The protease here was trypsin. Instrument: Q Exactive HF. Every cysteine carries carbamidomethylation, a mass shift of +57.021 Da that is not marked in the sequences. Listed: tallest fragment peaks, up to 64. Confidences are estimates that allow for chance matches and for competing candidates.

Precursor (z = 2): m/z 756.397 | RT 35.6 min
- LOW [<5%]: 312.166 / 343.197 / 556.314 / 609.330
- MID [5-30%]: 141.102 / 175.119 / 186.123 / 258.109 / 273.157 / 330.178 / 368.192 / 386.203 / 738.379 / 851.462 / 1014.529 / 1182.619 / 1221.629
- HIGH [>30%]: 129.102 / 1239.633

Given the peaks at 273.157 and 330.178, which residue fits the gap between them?
That is a gap of 57.021, so it matches glycine (G) (residue mass 57.021).

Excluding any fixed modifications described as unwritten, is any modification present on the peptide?
Modifications to report: none.

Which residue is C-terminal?
Arginine, symbol R.

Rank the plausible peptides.
SGKGPAYIEAVTYR, 0.99

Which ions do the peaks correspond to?
y1	175.12
int(GK)	186.12
b3	273.16
b4-H2O	312.17
b4	330.18
y5	609.33
y6	738.38
y7	851.46
y8	1014.53
y10	1182.62
y11-H2O	1221.63
y11	1239.63

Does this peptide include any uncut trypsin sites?
1, located after K3.

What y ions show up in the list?
y1, y5, y6, y7, y8, y10 and y11.

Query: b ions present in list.
b3 and b4.